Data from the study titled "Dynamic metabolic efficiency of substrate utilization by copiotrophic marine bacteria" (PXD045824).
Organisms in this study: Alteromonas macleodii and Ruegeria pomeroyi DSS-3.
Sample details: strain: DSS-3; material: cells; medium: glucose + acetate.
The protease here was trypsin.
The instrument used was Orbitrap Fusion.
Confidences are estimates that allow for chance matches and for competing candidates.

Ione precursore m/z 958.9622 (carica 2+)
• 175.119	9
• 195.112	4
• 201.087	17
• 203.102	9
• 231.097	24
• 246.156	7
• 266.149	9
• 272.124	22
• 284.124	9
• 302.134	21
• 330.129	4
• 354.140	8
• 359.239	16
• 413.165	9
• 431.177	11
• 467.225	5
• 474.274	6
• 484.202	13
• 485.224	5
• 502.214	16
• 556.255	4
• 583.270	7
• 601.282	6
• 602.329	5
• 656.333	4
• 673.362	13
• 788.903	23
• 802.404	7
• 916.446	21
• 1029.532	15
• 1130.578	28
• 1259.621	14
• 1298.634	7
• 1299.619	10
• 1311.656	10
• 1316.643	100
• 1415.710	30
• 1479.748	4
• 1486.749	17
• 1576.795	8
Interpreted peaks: 175.119 y1 +R, 246.156 y2 +A, 359.239 y3 +L, 602.329 y5 +QD, 673.362 y6 +A, 802.404 y7 +E, 916.446 y8 +N, 1029.532 y9 +L, 1130.578 y10 +T, 1259.621 y11 +E, 1316.643 y12 +G, 1415.710 y13 +V, 1486.749 y14 +A, 231.097 b2 +TE, 302.134 b3 +A, 431.177 b4 +E, 502.214 b5 +A, 601.282 b6 +V, 656.333 y6-NH3, 1298.634 y12-H2O, 1299.619 y12-NH3, 284.124 b3-H2O, 413.165 b4-H2O, 484.202 b5-H2O, 583.270 b6-H2O, 203.102 a2, 201.087 internal EA, 272.124 internal AEA, 330.129 internal EAE
Rank 1: TEAEAVGETLNEAQDLAR - confident
Error: -1.3 ppm
Explained intensity: 85%
Residues whose order the peaks leave open: T1-E2, Q14-D15